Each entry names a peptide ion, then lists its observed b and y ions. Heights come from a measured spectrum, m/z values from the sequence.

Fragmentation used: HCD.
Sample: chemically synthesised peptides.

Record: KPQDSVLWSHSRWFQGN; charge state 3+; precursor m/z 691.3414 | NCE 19
(1118.513 11) "y9+",(1031.481 22) "y8+",(972.461 100) "y16++",(970.482 27) "b16++",
(954.504 11) "b8+",(941.971 61) "b15++",(923.935 31) "y15++",(894.422 45) "y7+",
(877.942 60) "b14++",(859.905 12) "y14++",(807.390 27) "y6+",(804.408 38) "b13++",
(802.392 17) "y13++",(768.425 33) "b7+",(711.368 29) "b12++",(655.341 21) "b6+",
(633.317 30) "b11++",(589.801 47) "b10++",(559.760 22) "y9++",(516.244 35) "y8++",
(469.241 14) "b4+",(465.209 9) "y4+",(318.141 22) "y3+",(226.155 14) "b2+",
(190.082 35) "y2+",(133.061 20) "y1+"

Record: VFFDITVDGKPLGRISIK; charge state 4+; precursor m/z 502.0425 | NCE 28
(883.572 12) "y8+",(880.009 6) "y16++",(806.475 53) "y15++",(748.962 46) "y14++",
(692.420 75) "y13++",(641.896 28) "y12++",(636.031 23) "y17+++",(592.362 28) "y11++",
(587.009 100) "y16+++",(537.986 17) "y15+++",(534.848 12) "y10++",(509.239 2) "b4+",
(499.643 17) "y14+++",(461.949 6) "y13+++",(442.290 12) "y8++",(428.266 2) "y12+++",
(356.901 3) "y10+++",(247.144 29) "b2+",(147.113 6) "y1+"

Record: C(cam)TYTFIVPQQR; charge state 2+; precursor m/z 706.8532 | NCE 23
(1151.621 15) "y9+",(988.557 23) "y8+",(887.510 29) "y7+",(885.417 16) "b7+",
(786.349 15) "b6+",(740.441 39) "y6+",(673.265 8) "b5+",(627.357 45) "y5+",
(528.289 100) "y4+",(526.197 13) "b4+",(444.259 2) "y7++",(425.149 7) "b3+",
(262.086 15) "b2+",(175.119 2) "y1+"

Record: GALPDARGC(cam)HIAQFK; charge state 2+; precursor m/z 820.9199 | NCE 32
(1512.774 8) "y13+",(1399.690 44) "y12+",(1347.659 22) "b13+",(1302.637 6) "y11+",
(1219.600 45) "b12+",(1187.610 21) "y10+",(1148.563 44) "b11+",(1035.479 62) "b10+",
(960.472 7) "y8+",(898.420 23) "b9+",(792.409 5) "y14++",(756.891 23) "y13++",
(747.867 21) "b14++",(743.420 5) "y6+",(738.389 12) "b8+",(700.349 62) "y12++",
(681.368 14) "b7+",(674.333 86) "b13++",(610.304 90) "b12++",(606.361 21) "y5+",
(594.309 74) "y10++",(574.785 54) "b11++",(518.243 100) "b10++",(493.277 91) "y4+",
(422.240 32) "y3+",(294.181 83) "y2+",(242.150 23) "b3+",(147.113 34) "y1+",
(129.066 7) "b2+"

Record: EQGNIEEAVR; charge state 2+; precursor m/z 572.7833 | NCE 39
(1015.517 1) "y9+",(887.458 88) "y8+",(830.437 16) "y7+",(716.394 45) "y6+",
(603.310 100) "y5+",(474.267 67) "y4+",(345.224 51) "y3+",(315.130 2) "b3+",
(274.187 14) "y2+",(258.108 8) "b2+",(175.119 70) "y1+"

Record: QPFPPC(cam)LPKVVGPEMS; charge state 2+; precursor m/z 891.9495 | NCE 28
(1557.780 12) "y14+",(1410.712 36) "y13+",(1313.659 32) "y12+",(1216.606 16) "y11+",
(1056.576 12) "y10+",(943.492 29) "y9+",(779.394 15) "y14++",(718.344 12) "y7+",
(709.387 12) "b13++",(705.860 100) "y13++",(619.276 33) "y6+",(520.207 21) "y5+",
(463.186 19) "y4+",(373.187 33) "b3+",(237.090 11) "y2+",(226.119 24) "b2+"

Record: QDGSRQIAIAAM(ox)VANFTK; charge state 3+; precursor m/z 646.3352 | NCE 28
(1081.571 13) "y10+",(1040.548 15) "b10+",(969.511 55) "b9+",(968.487 52) "y9+",
(904.970 16) "y17++",(897.450 53) "y8+",(856.427 100) "b8+",(847.456 75) "y16++",
(845.422 6) "b16++",(826.413 46) "y7+",(785.390 11) "b7+",(679.377 59) "y6+",
(629.814 5) "b12++",(580.309 57) "y5+",(556.296 15) "b11++",(541.289 16) "y10++",
(520.778 24) "b10++",(509.272 28) "y4+",(485.259 45) "b9++",(484.747 7) "y9++",
(449.229 14) "y8++",(428.717 60) "b8++",(413.710 18) "y7++",(395.229 5) "y3+",
(393.199 14) "b7++",(336.657 5) "b6++",(248.160 16) "y2+",(244.093 4) "b2+",
(147.113 17) "y1+"

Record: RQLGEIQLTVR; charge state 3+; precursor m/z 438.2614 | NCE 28
(858.504 1) "y7+",(825.458 12) "b7+",(729.462 3) "y6+",(697.399 25) "b6+",
(616.378 42) "y5+",(584.315 100) "b5+",(488.319 63) "y4+",(469.775 1) "b8++",
(455.272 11) "b4+",(413.233 2) "b7++",(398.251 10) "b3+",(375.235 31) "y3+",
(365.235 2) "y6++",(349.203 3) "b6++",(308.692 2) "y5++",(292.661 3) "b5++",
(285.167 5) "b2+",(274.187 5) "y2+",(244.663 1) "y4++",(228.140 1) "b4++",
(188.121 1) "y3++",(175.119 8) "y1+"